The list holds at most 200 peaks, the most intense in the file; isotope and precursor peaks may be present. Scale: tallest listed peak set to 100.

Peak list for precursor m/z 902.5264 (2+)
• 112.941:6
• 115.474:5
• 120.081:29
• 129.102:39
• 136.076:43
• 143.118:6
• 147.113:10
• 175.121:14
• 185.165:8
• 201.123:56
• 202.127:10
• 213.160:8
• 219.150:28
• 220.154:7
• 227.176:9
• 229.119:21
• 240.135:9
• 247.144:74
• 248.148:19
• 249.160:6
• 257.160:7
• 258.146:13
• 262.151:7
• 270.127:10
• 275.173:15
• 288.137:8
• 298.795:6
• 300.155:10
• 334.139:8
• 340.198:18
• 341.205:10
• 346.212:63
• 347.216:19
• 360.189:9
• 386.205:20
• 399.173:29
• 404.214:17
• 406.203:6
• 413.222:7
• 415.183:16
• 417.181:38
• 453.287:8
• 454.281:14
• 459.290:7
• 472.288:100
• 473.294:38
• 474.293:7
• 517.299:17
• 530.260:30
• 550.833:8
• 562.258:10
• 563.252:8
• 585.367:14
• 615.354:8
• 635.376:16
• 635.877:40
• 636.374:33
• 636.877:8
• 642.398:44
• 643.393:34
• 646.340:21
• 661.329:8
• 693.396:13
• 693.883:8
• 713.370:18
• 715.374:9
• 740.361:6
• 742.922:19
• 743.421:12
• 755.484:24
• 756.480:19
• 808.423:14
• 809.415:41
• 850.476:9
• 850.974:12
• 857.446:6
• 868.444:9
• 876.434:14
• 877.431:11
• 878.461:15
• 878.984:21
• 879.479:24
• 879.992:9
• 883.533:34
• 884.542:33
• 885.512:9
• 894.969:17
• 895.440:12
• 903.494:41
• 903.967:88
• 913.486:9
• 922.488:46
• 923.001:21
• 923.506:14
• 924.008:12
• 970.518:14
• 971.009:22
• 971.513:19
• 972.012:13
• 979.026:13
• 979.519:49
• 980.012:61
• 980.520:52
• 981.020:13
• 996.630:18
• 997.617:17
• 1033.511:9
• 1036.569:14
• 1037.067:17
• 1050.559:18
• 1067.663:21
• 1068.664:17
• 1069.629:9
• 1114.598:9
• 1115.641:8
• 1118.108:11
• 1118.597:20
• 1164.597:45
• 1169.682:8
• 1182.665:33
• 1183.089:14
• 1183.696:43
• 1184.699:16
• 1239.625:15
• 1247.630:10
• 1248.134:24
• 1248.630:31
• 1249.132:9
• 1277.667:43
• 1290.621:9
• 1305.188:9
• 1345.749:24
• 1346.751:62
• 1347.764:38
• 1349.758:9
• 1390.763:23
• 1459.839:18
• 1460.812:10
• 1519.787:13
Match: VFVIYDAIQLGIPLSR, very strong
Modifications: none
Share of listed intensity explained: 27%
Cleavages seen: 13 of 15
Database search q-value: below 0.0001
Protein: Carbamoyl-phosphate synthase, large subunit (Celly_0164, F0RGH4)
Position in protein: 435-450
Precursor neutral mass: 1803.038 Da
Order not shown by the fragments: V1-F2, P13-L14
Explained peaks: y1 +R (175.121) | y2 +S (262.151) | y4 +PL (472.288) | y5 +I (585.367) | y6 +G (642.398) | y7 +L (755.484) | y8 +Q (883.533) | y9 +I (996.630) | y10 +A (1067.663) | y11 +D (1182.665) | y12 +Y (1345.749) | b2 +VF (247.144) | b3 +V (346.212) | b4 +I (459.290) | b7 +YDA (808.423) | y4-H2O (454.281) | a2 (219.150) | int. DAI (300.155) | imm F (120.081) | imm Y (136.076) | a2 M+1 (220.154) | b2 M+1 (248.148) | b3 M+1 (347.216) | y4 M+1 (473.294) | y4 M+2 (474.293) | y7 M+1 (756.480) | y8 M+1 (884.542) | y10 M+1 (1068.664)

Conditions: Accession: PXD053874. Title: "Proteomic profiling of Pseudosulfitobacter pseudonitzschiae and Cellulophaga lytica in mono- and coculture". Species in the dataset: Cellulophaga lytica and Pseudosulfitobacter pseudonitzschiae. Experimental condition: material: cells from agar colonies; medium: RMAR agar (1.2% agar). The protein sample was treated with trypsin for digestion. Peptides were fragmented with HCD and the spectra were recorded on Orbitrap Exploris 480.